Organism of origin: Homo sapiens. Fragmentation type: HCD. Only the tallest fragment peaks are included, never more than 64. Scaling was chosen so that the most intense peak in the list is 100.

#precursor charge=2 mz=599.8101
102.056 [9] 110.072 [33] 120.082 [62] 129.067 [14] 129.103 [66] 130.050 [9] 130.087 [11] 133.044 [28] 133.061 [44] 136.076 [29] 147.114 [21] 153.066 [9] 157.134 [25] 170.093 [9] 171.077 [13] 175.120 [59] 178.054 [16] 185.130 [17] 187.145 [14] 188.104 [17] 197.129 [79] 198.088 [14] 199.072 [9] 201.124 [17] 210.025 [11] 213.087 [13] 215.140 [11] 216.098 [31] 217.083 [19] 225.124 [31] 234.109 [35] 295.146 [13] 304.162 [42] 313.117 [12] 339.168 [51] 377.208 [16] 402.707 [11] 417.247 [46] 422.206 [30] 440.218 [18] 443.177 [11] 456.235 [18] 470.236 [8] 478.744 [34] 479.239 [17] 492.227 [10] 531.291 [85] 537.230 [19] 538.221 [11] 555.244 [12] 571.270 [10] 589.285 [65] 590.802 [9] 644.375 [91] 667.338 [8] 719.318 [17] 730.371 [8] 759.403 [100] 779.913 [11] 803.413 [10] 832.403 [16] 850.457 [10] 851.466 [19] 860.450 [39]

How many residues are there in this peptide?
10 amino acid residues.

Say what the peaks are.
y1 +R at 175.120; y2 +E at 304.162; y3 +L at 417.247; y4 +N at 531.291; y5 +L at 644.375; y6 +D at 759.403; y7 +T at 860.450; b2 +[Gln->pyro-Glu]-QI at 225.124; b3 +N at 339.168; b4 +T at 440.218; b5 +D at 555.244; y8-H2O 2+ at 478.744; y8-NH3 2+ at 479.239; b4-H2O at 422.206; b5-H2O at 537.230; b5-NH3 at 538.221; a2 at 197.129; parent-H2O 2+ at 590.802; internal NT-CO at 188.104; internal NT-H2O at 198.088; internal TD-H2O at 199.072; internal NT at 216.098; internal TD at 217.083; imm E at 102.056

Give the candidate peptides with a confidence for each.
[Gln->pyro-Glu]-QINTDLNLER
Confidence: 99%